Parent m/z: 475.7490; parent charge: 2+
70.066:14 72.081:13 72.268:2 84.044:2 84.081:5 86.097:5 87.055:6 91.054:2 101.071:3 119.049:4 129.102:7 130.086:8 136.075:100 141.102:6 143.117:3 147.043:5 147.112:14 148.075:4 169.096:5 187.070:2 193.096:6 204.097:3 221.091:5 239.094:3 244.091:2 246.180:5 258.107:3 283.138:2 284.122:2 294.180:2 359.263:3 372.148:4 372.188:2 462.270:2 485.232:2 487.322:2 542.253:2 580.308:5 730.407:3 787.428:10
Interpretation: YGNEQLVK
Estimated probability: 99%
Alternative assignments: none
Mass error: -3.6 ppm
Matched intensity: 75%
Bond coverage: 6 of 7
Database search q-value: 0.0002
Measured neutral mass: 949.483 Da
Order not fixed by the main ion series: N3-E4
Explained peaks: {"72.081": "imm V", "84.044": "imm E-H2O", "84.081": "imm K-NH3", "86.097": "imm L/I", "87.055": "imm N", "101.071": "imm Q", "129.102": "y1-H2O", "130.086": "y1-NH3", "136.075": "imm Y", "147.112": "y1", "193.096": "a2", "221.091": "b2", "244.091": "int NE", "246.180": "y2", "258.107": "int EQ", "359.263": "y3", "372.148": "int NEQ", "485.232": "int NEQL", "487.322": "y4", "730.407": "y6", "787.428": "y7"}

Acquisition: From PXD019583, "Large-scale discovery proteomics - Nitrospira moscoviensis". The origin of the sample is Nitrospira moscoviensis. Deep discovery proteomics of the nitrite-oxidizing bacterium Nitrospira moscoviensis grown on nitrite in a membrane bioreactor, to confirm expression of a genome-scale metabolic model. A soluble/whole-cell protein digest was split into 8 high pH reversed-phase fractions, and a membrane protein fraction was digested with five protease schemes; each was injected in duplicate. Sample conditions: run type: fraction series; strain: M-1; genome: NZ_CP011801.1; material: cells; medium: NOB mineral salts medium with nitrite; setting: membrane bioreactor, steady state; extract: soluble protein fraction, high pH reversed-phase fractionated; fraction: high pH fraction 2. The proteins had been digested by trypsin. Acquisition instrument: Q Exactive.